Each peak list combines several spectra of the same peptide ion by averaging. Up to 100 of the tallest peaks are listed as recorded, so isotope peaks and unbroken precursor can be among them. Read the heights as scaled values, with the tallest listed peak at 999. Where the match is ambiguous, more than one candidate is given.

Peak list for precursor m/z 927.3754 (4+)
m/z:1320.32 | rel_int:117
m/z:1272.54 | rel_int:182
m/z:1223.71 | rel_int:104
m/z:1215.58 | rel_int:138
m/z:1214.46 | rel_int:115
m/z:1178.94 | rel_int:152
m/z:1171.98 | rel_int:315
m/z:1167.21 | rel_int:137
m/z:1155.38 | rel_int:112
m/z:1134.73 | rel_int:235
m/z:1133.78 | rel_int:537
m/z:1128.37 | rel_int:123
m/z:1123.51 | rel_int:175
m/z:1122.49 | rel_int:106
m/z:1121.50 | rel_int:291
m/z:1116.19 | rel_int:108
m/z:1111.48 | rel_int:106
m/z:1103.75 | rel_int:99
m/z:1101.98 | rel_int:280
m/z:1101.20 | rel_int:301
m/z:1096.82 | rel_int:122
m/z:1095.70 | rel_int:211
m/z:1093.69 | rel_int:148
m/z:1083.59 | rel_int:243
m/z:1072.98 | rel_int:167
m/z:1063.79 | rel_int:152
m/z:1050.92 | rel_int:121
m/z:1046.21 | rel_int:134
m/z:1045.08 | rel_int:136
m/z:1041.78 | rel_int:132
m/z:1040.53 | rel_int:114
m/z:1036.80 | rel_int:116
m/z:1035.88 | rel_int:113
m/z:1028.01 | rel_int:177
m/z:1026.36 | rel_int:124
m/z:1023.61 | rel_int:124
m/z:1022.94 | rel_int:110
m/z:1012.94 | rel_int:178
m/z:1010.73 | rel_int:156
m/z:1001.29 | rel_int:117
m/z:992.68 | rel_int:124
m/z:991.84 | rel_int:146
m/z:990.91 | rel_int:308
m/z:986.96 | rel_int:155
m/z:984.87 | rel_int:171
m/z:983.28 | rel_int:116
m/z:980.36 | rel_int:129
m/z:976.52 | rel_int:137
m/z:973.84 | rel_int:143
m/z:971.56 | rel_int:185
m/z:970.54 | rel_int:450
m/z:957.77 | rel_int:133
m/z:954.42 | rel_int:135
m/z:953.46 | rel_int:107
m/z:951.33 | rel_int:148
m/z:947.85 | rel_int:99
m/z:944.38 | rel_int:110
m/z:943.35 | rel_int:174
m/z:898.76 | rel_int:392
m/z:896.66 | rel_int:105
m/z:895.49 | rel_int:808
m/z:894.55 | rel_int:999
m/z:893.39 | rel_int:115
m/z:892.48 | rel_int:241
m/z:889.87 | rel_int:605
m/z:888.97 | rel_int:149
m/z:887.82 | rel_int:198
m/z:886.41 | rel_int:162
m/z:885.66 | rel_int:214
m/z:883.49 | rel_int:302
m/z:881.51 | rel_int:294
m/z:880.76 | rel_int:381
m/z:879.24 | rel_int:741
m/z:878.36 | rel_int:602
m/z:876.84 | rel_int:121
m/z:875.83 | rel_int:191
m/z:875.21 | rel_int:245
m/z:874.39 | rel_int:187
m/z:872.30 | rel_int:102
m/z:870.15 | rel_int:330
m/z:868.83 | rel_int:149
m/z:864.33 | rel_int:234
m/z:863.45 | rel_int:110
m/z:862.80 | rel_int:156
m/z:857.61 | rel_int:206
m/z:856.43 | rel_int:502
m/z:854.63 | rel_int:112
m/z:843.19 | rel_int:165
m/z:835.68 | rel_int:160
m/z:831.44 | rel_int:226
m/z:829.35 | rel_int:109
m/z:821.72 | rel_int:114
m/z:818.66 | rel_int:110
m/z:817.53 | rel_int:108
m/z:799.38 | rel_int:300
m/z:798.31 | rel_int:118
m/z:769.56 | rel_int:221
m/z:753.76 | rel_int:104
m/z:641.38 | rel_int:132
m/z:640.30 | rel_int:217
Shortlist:
#1 GHIDYDKEYDDEDEDKKDS(+79.97)DMLNSEFFGNR, firm, 98%
Modified residues: phosphorylation on S19; Formula: C153H221N40O64PS; Intensity explained: 12%; Cleavages seen: 7 of 29
Annotation:
640.30  y5
829.35  b7
856.43  y7
857.61  y7 isotope
970.54  y8
971.56  y8 isotope
1083.59  y9
1121.50  b9
1122.49  b9 isotope
1214.46  y10

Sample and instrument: Organism: Plasmodium falciparum. Method used for fragmentation: CID. Fragment tolerance: 0.5 m/z.